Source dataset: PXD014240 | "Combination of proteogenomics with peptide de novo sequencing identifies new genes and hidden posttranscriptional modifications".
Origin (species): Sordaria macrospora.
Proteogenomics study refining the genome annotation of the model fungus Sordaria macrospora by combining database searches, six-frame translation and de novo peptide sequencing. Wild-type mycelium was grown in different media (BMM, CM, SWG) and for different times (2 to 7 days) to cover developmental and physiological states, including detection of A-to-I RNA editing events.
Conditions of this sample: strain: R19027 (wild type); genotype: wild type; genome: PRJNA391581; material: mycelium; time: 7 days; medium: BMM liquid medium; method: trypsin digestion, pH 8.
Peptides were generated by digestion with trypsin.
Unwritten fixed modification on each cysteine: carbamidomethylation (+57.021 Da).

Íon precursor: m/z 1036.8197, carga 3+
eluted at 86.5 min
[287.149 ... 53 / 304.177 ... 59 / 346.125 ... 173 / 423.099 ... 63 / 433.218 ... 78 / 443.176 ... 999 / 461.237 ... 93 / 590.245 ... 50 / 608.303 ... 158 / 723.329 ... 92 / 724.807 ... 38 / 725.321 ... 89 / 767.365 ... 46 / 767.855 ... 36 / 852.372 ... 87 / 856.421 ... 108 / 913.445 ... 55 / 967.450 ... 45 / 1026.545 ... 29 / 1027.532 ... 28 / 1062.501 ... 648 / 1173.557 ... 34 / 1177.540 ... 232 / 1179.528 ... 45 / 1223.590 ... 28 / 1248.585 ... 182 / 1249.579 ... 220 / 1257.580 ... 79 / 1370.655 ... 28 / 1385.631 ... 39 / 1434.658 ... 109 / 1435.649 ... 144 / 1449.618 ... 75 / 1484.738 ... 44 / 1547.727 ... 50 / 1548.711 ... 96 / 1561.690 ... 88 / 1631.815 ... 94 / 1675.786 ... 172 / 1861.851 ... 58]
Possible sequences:
* FREPPTQGLM[+15.9949]CDILWADPLEDFGQEK - high, 99%
Modified residues: oxidation on M10
Formula: C138H206N34O44S2
Theoretical neutral mass: 3107.4369 Da
Mass error: +0.1 ppm
Matched intensity: 51%
Cleavages seen: 16 of 25
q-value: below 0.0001
Protein's organism: Sordaria macrospora
Observed mass: 3107.437 Da
Order taken from the database: F1-R2, P4-Q7, C11-D12, P18-L19, G23-K26
Labelled peaks: b2-NH3+ (287.149), b2+ (304.177), internal M[+15.9949]CD (423.099), b3+ (433.218), y4+ (461.237), y5+ (608.303), y6+ (723.329), b12++ (724.807), y7+ (852.372), b7+ (856.421), b8+ (913.445), b9+ (1026.545), y9+ (1062.501), b10+ (1173.557), y10+ (1177.540), y11+ (1248.585), y11+ 13C (1249.579), y12+ (1434.658), y13+ (1547.727), b13+ (1561.690)